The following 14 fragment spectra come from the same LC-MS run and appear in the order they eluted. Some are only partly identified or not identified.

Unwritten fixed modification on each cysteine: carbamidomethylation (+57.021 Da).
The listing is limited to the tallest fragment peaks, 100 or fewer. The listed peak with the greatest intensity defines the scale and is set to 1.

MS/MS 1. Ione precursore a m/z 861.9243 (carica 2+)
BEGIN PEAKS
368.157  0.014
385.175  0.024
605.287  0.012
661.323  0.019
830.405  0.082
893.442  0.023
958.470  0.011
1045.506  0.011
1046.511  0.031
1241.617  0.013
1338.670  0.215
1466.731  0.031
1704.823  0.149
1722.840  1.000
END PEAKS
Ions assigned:
- 368.157: b3-NH3+
- 661.323: b6-NH3+
- 830.405: y7+
- 893.442: b8+
- 958.470: y8+
- 1045.506: y9+
- 1241.617: y11+
- 1338.670: y12+
- 1466.731: y13+
- 1722.840: precursor+
Call: QQQPPVSQPQSQSQR
Chance of being right: 90%
Mods: none; Calculated mass: 1721.8445 Da; Matched intensity: 87%; Protein: mRNA decay factor PAT1 domain-containing protein (PDIGIT_LOCUS1906, A0A9W4XQF4); Location: 287-301; Protein's organism: Periconia digitata

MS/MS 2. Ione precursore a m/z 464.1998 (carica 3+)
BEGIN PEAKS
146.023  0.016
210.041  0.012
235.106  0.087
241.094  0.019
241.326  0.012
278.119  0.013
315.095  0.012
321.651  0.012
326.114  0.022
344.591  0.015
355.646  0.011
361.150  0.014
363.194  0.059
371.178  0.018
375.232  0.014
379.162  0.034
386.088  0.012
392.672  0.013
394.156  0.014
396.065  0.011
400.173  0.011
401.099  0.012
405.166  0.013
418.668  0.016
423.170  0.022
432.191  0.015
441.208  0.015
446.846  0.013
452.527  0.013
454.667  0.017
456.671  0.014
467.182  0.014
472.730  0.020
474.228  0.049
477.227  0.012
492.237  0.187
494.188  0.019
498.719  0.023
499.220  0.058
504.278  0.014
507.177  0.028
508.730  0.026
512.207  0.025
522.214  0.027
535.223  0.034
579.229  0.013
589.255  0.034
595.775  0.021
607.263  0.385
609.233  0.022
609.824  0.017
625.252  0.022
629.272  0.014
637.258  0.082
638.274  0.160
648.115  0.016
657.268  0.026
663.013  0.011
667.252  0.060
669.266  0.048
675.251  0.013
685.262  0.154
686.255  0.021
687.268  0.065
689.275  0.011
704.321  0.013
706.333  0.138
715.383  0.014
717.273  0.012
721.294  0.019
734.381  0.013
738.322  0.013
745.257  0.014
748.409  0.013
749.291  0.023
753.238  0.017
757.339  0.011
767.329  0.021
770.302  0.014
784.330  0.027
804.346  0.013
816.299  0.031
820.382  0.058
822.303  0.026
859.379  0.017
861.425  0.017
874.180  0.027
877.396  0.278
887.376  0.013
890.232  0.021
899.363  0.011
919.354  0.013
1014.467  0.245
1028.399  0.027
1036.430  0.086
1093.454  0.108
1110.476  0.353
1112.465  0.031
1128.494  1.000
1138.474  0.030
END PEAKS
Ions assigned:
- 235.106: a2+
- 363.194: y3+
- 392.672: b8++
- 474.228: y4-H2O+
- 492.237: y4+
- 498.719: y9-H2O++
- 499.220: y9-NH3++
- 589.255: y5-H2O+
- 607.263: y5+
- 629.272: y12-H2O++
- 638.274: y12++
- 657.268: a7+
- 667.252: b7-H2O+
- 685.262: b7+
- 706.333: y6+
- 784.330: b8+
- 820.382: y7+
- 859.379: y8-H2O+
- 877.396: y8+
- 899.363: b9+
- 1014.467: y9+
- 1028.399: b10+
- 1110.476: y11-H2O+
- 1128.494: y11+
Call: DFGGHGNVDESTR
Chance of being right: 99%
Mods: none; Calculated mass: 1389.5909 Da; Matched intensity: 68%; Protein: 1,4-alpha-glucan-branching enzyme (PDIGIT_LOCUS4141, A0A9W4U7Z1); Location: 654-666; Protein's organism: Periconia digitata

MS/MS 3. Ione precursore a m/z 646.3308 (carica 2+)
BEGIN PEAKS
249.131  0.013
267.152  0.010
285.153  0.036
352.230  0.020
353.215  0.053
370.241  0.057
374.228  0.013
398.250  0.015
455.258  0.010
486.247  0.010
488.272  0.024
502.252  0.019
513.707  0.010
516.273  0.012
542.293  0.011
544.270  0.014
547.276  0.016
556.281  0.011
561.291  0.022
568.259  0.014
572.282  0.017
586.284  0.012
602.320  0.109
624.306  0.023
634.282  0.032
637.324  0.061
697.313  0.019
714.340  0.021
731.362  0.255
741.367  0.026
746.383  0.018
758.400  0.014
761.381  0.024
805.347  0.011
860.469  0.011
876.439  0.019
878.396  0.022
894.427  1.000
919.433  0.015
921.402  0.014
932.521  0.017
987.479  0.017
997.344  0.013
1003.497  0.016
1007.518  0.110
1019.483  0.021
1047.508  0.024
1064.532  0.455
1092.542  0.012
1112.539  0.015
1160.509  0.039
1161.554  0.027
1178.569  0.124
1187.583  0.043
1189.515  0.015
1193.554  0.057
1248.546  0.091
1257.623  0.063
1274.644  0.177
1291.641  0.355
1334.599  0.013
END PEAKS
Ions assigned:
- 285.153: b3+
- 544.270: b5-NH3+
- 602.320: y5+
- 637.324: precursor-H2O++
- 714.340: y6-NH3+
- 731.362: y6+
- 894.427: y7+
- 1047.508: y9-NH3+
- 1064.532: y9+
- 1161.554: y10-NH3+
- 1178.569: y10+
Call: LNGIYENNLNK
Chance of being right: 99%
Mods: none; Calculated mass: 1290.6568 Da; Matched intensity: 56%; Protein: Glutathione reductase (PDIGIT_LOCUS11830, A0A9W4UPE5); Location: 161-171; Protein's organism: Periconia digitata

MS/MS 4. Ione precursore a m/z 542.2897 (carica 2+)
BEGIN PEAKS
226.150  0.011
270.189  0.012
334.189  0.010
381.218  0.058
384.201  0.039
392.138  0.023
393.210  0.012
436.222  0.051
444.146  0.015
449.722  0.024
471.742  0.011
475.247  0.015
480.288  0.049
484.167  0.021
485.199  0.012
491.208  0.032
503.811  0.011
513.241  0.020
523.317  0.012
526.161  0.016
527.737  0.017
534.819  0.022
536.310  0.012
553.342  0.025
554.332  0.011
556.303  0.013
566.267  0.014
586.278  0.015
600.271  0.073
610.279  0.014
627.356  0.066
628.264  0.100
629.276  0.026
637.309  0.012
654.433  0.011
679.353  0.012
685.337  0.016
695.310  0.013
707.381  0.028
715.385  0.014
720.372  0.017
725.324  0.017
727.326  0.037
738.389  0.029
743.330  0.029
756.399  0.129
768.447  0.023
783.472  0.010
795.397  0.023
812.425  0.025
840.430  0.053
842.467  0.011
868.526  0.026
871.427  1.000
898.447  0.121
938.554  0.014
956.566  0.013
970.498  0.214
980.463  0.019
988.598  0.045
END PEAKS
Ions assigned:
- 381.218: y3+
- 384.201: internal FVH
- 436.222: y7++
- 480.288: y4+
- 491.208: internal VDEF
- 513.241: internal EFVH
- 586.278: b5-H2O+
- 627.356: y5+
- 738.389: y6-H2O+
- 756.399: y6+
- 812.425: a7+
- 840.430: b7+
- 871.427: y7+
- 970.498: y8+
Call: LVDEFVHPK
Chance of being right: 99%
Mods: none; Calculated mass: 1082.5760 Da; Matched intensity: 63%; Protein: Phenylalanine--tRNA ligase, mitochondrial (PDIGIT_LOCUS12350, A0A9W4XY77); Location: 477-485; Protein's organism: Periconia digitata

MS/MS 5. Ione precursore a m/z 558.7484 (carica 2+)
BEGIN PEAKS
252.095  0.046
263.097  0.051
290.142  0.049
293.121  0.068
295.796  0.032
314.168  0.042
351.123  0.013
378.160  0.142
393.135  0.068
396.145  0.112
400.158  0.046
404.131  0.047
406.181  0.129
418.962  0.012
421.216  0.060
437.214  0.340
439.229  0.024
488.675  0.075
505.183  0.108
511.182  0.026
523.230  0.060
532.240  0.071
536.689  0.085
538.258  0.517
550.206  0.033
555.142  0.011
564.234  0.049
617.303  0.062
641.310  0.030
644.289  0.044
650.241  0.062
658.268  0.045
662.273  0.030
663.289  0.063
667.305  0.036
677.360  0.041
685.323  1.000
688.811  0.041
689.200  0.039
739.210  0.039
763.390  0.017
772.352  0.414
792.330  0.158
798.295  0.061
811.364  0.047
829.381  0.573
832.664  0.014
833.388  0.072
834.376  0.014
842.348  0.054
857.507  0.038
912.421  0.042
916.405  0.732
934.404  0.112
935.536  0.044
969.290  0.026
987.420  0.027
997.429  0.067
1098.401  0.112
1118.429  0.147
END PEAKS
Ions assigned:
- 290.142: y2+
- 378.160: y6-NH3++
- 406.181: y7-H2O++
- 437.214: y3+
- 538.258: y4+
- 662.273: b7-H2O+
- 667.305: y5-H2O+
- 685.323: y5+
- 772.352: y6+
- 811.364: y7-H2O+
- 829.381: y7+
- 916.405: y8+
Call: EASGSFTFDR
Chance of being right: 99%
Mods: none; Calculated mass: 1115.4884 Da; Matched intensity: 61%; Protein: Kinesin-like protein (PDIGIT_LOCUS3882, A0A9W4U9I1); Location: 43-52; Protein's organism: Periconia digitata

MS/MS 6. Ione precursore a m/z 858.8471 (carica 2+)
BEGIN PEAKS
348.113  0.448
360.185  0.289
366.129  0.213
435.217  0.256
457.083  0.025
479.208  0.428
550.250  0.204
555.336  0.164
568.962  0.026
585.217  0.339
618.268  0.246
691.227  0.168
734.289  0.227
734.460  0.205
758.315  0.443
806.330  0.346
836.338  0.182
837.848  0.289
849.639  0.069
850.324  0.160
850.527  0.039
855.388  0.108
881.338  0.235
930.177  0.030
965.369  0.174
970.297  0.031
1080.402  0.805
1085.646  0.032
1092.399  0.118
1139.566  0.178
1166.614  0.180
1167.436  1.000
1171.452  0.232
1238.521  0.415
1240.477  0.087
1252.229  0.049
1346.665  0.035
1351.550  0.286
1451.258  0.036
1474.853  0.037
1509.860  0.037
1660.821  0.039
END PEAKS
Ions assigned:
- 348.113: b3-H2O+
- 366.129: b3+
- 435.217: internal SYLA
- 479.208: b4+
- 550.250: b5+
- 618.268: y6+
- 734.289: b7-H2O+
- 836.338: y8+
- 850.324: precursor-NH3++
- 881.338: b8+
- 965.369: y9+
- 1080.402: y10+
- 1167.436: y11+
- 1351.550: y13+
Call: DSYLASDEMSGDSPDK
Chance of being right: 90%
Mods: none; Calculated mass: 1715.6832 Da; Matched intensity: 55%; Protein: SH3 domain-containing protein (PDIGIT_LOCUS10601, A0A9W4XMK3); Location: 831-846; Protein's organism: Periconia digitata

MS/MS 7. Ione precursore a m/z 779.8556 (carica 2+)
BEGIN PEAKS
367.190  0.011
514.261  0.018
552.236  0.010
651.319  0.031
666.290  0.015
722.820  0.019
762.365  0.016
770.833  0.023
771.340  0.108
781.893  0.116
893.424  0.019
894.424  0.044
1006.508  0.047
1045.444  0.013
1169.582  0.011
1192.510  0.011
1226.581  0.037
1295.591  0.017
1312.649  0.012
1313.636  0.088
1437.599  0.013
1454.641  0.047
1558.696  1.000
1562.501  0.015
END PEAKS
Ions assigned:
- 367.190: y3+
- 514.261: y4+
- 651.319: y5+
- 666.290: b6+
- 722.820: y12++
- 762.365: y6-NH3+
- 771.340: precursor-NH3++
- 893.424: y7+
- 1006.508: y8+
- 1045.444: b9+
- 1169.582: y9+
- 1192.510: b10+
- 1226.581: y10+
- 1295.591: y11-H2O+
- 1313.636: y11+
- 1558.696: precursor+
Call: NMSGYLNQHFGYK
Chance of being right: 99%
Mods: none; Calculated mass: 1557.7034 Da; Matched intensity: 84%; Protein: Peptidase C14 caspase domain-containing protein (PDIGIT_LOCUS12226, A0A9W4UQE0); Location: 354-366; Protein's organism: Periconia digitata

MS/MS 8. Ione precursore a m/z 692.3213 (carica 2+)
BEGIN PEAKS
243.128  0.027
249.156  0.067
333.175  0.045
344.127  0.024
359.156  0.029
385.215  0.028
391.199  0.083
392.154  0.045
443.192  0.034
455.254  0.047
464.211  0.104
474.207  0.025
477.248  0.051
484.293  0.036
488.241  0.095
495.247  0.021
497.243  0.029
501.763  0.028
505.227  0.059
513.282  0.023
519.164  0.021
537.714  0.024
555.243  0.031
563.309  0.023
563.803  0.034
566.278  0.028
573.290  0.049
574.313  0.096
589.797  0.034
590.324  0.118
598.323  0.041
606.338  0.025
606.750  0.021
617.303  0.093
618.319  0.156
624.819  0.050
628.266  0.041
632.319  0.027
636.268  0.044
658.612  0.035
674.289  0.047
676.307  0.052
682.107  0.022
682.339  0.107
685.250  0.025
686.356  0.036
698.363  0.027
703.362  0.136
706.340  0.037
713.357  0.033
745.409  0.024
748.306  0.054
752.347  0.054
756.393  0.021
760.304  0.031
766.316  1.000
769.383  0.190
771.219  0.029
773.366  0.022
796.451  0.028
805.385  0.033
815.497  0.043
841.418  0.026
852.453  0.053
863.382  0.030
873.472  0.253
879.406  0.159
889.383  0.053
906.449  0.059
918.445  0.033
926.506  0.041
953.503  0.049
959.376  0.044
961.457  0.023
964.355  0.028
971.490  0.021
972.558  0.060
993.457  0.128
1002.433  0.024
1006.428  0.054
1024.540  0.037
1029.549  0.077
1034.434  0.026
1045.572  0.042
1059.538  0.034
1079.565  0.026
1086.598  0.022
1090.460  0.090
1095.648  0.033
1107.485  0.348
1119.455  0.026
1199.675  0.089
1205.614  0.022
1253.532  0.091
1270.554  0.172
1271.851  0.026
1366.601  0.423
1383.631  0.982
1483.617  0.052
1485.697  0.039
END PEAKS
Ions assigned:
- 249.156: a2+
- 333.175: y3+
- 391.199: b3+
- 392.154: internal YNN
- 464.211: y4+
- 590.324: a5+
- 618.319: b5+
- 748.306: y7-H2O+
- 766.316: y7+
- 879.406: y8+
- 993.457: y9+
- 1034.434: b9-NH3+
- 1090.460: b10-H2O+
- 1107.485: y10+
- 1253.532: y11-NH3+
- 1270.554: y11+
- 1383.631: precursor+
Call: LYNNIGNMMGEK
Chance of being right: 99%
Mods: none; Calculated mass: 1382.6323 Da; Matched intensity: 47%; Protein: Sugar phosphate transporter domain-containing protein (PDIGIT_LOCUS7643, A0A9W4XVI5); Location: 391-402; Protein's organism: Periconia digitata

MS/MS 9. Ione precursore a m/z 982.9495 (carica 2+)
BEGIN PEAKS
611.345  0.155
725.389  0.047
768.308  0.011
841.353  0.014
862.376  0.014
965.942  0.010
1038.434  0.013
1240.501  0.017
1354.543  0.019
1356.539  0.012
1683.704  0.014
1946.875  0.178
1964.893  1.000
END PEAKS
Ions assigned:
- 611.345: y5+
- 725.389: y6+
- 862.376: y16++
- 1038.434: b10+
- 1240.501: b12+
- 1354.543: b13+
- 1964.893: precursor+
Call: QLSTTGGDYDMANPPELR
Chance of being right: 60%

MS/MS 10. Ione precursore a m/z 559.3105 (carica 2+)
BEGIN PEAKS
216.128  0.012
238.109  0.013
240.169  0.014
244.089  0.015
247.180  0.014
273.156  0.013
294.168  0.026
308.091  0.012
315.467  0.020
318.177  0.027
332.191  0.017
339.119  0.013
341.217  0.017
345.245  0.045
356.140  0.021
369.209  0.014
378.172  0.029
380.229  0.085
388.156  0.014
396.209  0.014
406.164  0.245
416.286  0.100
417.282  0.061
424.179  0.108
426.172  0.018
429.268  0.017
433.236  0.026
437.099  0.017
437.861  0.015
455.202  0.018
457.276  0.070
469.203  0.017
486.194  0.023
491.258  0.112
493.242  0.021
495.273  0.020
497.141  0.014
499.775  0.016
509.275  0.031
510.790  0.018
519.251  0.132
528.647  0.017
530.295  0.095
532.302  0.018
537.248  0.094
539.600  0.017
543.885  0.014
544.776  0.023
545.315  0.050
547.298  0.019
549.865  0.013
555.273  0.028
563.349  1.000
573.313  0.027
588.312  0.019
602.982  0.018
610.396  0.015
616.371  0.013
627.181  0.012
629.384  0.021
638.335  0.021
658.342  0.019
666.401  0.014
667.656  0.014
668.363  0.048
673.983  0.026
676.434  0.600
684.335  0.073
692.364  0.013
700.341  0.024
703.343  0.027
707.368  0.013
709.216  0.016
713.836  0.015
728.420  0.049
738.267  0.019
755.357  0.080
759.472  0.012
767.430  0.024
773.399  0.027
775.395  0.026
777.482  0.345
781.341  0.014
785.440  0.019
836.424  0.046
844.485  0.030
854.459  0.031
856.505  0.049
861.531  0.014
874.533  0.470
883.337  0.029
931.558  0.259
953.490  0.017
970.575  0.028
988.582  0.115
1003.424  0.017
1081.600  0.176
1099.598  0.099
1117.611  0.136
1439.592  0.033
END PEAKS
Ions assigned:
- 244.089: b3+
- 318.177: internal FAV
- 345.245: y3+
- 369.209: internal GPTI
- 416.286: y4+
- 424.179: b5-H2O+
- 429.268: y8-NH3++
- 457.276: y9-H2O++
- 530.295: internal PTIFA
- 555.273: b6+
- 563.349: y5+
- 676.434: y6+
- 684.335: b7-H2O+
- 755.357: b8-H2O+
- 759.472: y7-H2O+
- 777.482: y7+
- 874.533: y8+
- 931.558: y9+
- 953.490: b10-H2O+
- 970.575: y10-H2O+
- 988.582: y10+
- 1117.611: precursor+
Call: EGGPTIFAVVK
Chance of being right: 99%
Mods: none; Calculated mass: 1116.6179 Da; Matched intensity: 60%; Protein: CobW/HypB/UreG nucleotide-binding domain-containing protein (PDIGIT_LOCUS1307, A0A9W4XKB5); Location: 275-285; Protein's organism: Periconia digitata

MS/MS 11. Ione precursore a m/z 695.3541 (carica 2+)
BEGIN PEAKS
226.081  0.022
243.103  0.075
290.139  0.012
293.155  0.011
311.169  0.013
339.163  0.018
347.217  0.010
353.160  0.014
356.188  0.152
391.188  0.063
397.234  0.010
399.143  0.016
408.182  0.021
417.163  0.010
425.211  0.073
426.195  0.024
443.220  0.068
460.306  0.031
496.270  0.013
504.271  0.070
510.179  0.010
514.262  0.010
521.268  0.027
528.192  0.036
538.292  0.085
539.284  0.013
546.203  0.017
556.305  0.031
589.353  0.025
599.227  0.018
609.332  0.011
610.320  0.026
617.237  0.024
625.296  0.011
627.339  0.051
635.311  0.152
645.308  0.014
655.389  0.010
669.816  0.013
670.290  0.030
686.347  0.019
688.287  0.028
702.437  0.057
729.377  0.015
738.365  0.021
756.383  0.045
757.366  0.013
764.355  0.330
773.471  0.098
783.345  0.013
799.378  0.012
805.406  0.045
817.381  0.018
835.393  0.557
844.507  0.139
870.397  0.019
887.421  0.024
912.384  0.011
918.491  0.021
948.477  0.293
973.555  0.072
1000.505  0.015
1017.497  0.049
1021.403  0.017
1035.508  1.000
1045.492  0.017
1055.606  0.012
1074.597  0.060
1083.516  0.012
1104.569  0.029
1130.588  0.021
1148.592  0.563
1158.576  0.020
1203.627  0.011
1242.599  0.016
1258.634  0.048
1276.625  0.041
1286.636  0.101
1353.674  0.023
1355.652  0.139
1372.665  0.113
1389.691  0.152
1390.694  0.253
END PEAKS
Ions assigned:
- 399.143: b4-H2O+
- 417.163: b4+
- 460.306: y4+
- 528.192: b5-H2O+
- 546.203: b5+
- 589.353: y5+
- 599.227: b6-H2O+
- 617.237: b6+
- 686.347: precursor-H2O++
- 688.287: b7+
- 702.437: y6+
- 773.471: y7+
- 783.345: b8-H2O+
- 844.507: y8+
- 912.384: b9-H2O+
- 973.555: y9+
- 1074.597: y10+
- 1203.627: y11+
Call: EGETEAALELLSK
Chance of being right: 90%
Mods: none; Calculated mass: 1388.7035 Da; Matched intensity: 12%; Protein: Coatomer subunit epsilon (PDIGIT_LOCUS5408, A0A9W4UAJ2); Location: 114-126; Protein's organism: Periconia digitata
Further peaks fit a co-eluting peptide: NQISLAEMITDR, charge 2, m/z 695.85; its peaks: b3+ 356.188, b4+ 443.220, y4+ 504.271, b5+ 556.305, b6+ 627.339, y5+ 635.311, b7+ 756.383, y6+ 764.355, y7+ 835.393, b8+ 887.421, y8+ 948.477, b9+ 1000.505, y9+ 1035.508, y10+ 1148.592

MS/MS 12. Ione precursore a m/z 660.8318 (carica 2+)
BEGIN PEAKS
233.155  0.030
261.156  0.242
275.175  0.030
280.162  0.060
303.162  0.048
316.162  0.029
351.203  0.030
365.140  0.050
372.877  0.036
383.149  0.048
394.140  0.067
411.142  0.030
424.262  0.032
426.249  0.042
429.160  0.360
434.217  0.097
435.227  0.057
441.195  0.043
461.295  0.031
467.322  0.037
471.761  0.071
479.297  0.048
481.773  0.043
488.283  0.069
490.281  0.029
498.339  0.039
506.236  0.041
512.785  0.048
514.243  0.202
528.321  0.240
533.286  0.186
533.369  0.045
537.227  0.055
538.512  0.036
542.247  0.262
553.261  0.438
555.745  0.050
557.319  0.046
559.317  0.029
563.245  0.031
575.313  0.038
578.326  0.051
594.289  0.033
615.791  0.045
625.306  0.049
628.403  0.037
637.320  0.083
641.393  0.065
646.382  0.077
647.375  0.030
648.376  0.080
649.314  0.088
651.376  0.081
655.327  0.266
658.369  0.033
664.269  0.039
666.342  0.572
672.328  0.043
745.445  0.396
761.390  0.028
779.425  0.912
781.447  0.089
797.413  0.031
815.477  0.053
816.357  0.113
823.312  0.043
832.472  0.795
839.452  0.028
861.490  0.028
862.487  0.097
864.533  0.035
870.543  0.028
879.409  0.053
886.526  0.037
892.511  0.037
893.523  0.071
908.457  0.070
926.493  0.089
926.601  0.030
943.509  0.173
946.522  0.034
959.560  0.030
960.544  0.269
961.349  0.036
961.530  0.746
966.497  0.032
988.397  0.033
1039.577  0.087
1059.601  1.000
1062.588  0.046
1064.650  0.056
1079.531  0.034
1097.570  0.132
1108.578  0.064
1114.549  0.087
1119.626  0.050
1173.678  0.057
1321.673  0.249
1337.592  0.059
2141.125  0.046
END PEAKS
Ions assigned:
- 275.175: y2+
- 429.160: b4+
- 542.247: b5+
- 553.261: y4+
- 637.320: b6-H2O+
- 649.314: y5-NH3+
- 655.327: b6+
- 666.342: y5+
- 779.425: y6+
- 892.511: y7+
- 1108.578: y9+
Call: (pyro)-QTTDIILYDQK
Chance of being right: 99%
Mods: cyclisation to pyroglutamate on the N-terminus; Calculated mass: 1319.6609 Da; Matched intensity: 27%; Protein: Coatomer subunit zeta (PDIGIT_LOCUS8230, A0A9W4UEV8); Location: 68-78; Protein's organism: Periconia digitata
Further peaks fit a co-eluting peptide: FLVQSVLVTADK, charge 2, m/z 660.38; its peaks: b4+ 488.283, b5+ 575.313, y7+ 745.445, y8+ 832.472, y10+ 1059.601

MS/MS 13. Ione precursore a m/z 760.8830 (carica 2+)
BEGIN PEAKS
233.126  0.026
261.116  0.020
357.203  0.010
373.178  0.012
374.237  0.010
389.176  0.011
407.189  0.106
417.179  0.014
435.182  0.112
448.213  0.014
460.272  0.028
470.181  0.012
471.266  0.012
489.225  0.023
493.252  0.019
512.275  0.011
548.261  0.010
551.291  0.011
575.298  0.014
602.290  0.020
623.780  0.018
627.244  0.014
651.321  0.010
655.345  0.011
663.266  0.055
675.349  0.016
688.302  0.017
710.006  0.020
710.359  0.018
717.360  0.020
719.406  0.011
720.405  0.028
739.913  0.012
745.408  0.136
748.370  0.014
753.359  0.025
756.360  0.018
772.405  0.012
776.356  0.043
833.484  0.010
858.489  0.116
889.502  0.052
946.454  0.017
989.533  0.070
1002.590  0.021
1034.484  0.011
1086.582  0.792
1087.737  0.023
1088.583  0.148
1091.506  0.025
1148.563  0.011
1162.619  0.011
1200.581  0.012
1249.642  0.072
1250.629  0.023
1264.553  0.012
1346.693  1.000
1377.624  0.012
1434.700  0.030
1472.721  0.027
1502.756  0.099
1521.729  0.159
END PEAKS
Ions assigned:
- 407.189: a4+
- 417.179: b4-H2O+
- 435.182: b4+
- 460.272: y4+
- 575.298: y5+
- 663.266: b6+
- 717.360: y13++
- 745.408: y7+
- 776.356: b7+
- 858.489: y8+
- 946.454: b9+
- 989.533: y9+
- 1086.582: y10+
- 1249.642: y11+
- 1346.693: y12+
Call: SSPYPMLAVDEALK
Chance of being right: 99%
Mods: none; Calculated mass: 1519.7592 Da; Matched intensity: 69%; Protein: MoaB/Mog domain-containing protein (PDIGIT_LOCUS2038, A0A9W4U6E9); Location: 259-272; Protein's organism: Periconia digitata
Further peaks fit a co-eluting peptide: GTVVCIGLPAGAYLK, charge 2, m/z 759.92; its peaks: y7+ 719.406, y9+ 889.502, y10+ 1002.590, y11+ 1162.619

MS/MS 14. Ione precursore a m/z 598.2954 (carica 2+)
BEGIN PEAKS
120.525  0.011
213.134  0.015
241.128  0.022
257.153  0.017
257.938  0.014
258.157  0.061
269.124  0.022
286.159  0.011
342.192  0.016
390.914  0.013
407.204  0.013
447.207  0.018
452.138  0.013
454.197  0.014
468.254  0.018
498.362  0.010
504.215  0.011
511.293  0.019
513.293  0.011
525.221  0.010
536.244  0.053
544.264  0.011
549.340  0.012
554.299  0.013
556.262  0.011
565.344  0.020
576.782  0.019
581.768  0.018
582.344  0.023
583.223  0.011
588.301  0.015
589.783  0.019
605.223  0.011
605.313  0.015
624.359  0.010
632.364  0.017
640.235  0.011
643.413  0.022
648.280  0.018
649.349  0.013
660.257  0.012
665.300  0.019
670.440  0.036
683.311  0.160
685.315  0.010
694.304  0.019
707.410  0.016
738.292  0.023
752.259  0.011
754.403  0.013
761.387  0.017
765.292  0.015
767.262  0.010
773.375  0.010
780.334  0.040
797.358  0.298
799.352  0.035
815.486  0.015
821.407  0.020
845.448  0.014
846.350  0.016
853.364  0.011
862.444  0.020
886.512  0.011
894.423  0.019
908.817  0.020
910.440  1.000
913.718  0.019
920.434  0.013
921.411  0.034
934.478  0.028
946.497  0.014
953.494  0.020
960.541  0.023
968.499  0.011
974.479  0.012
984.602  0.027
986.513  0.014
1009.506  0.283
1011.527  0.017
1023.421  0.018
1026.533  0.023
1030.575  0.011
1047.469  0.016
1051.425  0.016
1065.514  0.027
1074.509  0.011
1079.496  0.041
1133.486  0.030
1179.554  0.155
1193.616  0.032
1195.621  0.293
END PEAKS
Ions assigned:
- 258.157: a2+
- 286.159: b2+
- 407.204: y3+
- 447.207: y7-NH3++
- 536.244: y4+
- 589.783: precursor-NH3++
- 665.300: y5-H2O+
- 683.311: y5+
- 780.334: y6-NH3+
- 797.358: y6+
- 910.440: y7+
- 1009.506: y8+
Call: WVLNFETMR
Chance of being right: 99%
Mods: none; Calculated mass: 1194.5856 Da; Matched intensity: 52%; Protein: Thioredoxin-like fold domain-containing protein (PDIGIT_LOCUS10528, A0A9W4XTV3); Location: 122-130; Protein's organism: Periconia digitata

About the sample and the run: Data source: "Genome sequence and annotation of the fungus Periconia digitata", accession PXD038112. Organism(s): Periconia digitata. Conditions of this sample: strain: Y3 (CNCM I-4278); material: mycelium. Digestion: trypsin. Tandem mass spectra were obtained on timsTOF Pro.